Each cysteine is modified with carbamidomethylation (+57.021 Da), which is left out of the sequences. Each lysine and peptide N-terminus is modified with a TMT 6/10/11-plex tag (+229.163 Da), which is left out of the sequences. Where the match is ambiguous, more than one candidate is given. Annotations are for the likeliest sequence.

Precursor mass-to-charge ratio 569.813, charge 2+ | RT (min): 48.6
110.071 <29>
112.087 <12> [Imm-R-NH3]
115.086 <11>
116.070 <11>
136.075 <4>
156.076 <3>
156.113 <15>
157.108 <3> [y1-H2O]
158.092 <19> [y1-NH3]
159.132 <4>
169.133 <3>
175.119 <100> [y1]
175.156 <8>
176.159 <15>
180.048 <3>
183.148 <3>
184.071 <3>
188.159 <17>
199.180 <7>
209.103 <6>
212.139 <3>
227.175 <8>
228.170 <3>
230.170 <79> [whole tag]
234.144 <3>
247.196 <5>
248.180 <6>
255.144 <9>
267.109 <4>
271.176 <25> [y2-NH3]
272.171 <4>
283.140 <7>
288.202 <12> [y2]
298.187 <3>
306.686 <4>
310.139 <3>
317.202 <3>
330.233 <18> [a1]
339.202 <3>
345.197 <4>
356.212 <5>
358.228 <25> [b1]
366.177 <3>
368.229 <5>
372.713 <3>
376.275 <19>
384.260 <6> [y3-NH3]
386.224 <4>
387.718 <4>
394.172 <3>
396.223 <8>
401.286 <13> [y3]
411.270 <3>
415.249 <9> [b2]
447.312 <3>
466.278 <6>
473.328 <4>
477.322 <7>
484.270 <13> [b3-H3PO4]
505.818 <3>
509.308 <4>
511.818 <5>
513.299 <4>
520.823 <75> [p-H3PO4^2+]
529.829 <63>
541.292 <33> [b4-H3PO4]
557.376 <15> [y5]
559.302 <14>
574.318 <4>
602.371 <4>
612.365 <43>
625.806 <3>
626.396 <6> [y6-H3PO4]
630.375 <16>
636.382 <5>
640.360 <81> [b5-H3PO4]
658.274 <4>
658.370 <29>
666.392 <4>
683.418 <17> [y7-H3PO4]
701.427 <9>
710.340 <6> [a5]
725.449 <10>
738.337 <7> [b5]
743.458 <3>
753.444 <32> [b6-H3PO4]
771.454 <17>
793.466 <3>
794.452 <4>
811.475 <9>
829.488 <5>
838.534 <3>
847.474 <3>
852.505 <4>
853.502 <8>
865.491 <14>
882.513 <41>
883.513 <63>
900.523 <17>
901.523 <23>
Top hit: QGS[Phospho]GVILR [99%]
Chemical formula: C43[13C]4H85N13[15N]O16P
Calculated monoisotopic mass: 1137.6110 Da
Explained intensity: 45%
Cleavages seen: 6 of 7
Protein's organism: Homo sapiens

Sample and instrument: The sample was obtained from Homo sapiens. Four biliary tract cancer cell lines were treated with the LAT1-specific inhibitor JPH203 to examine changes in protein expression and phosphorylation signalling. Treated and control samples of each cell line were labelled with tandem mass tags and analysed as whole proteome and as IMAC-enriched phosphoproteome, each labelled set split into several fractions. The sample: strain: KKU-100; material: biliary tract cancer cells; extract: IMAC phosphopeptide enrichment. Peptides were produced with trypsin as the protease. The instrument used was Q Exactive.